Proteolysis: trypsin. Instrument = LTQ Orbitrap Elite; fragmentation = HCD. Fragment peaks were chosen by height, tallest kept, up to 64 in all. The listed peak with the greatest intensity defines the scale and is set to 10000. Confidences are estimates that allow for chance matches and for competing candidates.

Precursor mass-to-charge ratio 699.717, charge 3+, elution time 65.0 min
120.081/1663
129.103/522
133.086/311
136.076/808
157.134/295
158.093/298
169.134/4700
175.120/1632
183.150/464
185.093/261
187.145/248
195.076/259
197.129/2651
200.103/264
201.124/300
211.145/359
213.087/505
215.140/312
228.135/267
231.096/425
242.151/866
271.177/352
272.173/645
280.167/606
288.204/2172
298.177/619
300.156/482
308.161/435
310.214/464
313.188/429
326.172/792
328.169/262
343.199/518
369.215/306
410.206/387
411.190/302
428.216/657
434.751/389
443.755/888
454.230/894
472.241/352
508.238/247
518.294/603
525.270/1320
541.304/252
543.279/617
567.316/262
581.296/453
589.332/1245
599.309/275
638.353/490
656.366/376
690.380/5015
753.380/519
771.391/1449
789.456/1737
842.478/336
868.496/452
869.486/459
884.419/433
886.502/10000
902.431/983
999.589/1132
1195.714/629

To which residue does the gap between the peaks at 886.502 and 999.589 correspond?
The peaks are 113.087 apart, matching leucine or isoleucine (L/I) with residue mass 113.084.

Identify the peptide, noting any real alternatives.
ETLQALDMPVLPVTATEIR [99%]

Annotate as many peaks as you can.
y1-NH3 158.093
int. PV-CO 169.134
y1 175.120
int. LP-CO 183.150
int. TL-CO 187.145
int. PV 197.129
int. QA 200.103
int. VT 201.124
int. LP 211.145
b2-H2O 213.087
int. TL 215.140
b2 231.096
int. LQ 242.151
y2-NH3 271.177
int. PVT-H2O 280.167
y2 288.204
int. PVT 298.177
int. ALD 300.156
int. PVL 310.214
int. LQA 313.188
b3-H2O 326.172
int. MPV 328.169
int. TLQ 343.199
int. PVTA 369.215
int. QALD 428.216
y8-H2O(2+) 434.751
y8(2+) 443.755
b4-H2O 454.230
b4 472.241
y4 518.294
b5-H2O 525.270
b5 543.279
y5 589.332
int. PVTATE 599.309
b6-H2O 638.353
b6 656.366
y6 690.380
b7-H2O 753.380
b7 771.391
y7 789.456
y8-H2O 868.496
b8-H2O 884.419
y8 886.502
b8 902.431
y9 999.589
y11 1195.714

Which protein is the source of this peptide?
Twinkle mtDNA helicase (TWNK, Q96RR1), residues 43 to 61.

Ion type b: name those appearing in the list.
b2, b4, b5, b6, b7 and b8.

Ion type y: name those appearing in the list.
y1, y2, y4, y5, y6, y7, y8, y9 and y11.

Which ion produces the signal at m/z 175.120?
The ion at m/z 175.120 is y1, corresponding to the last residue (R), charge 1+.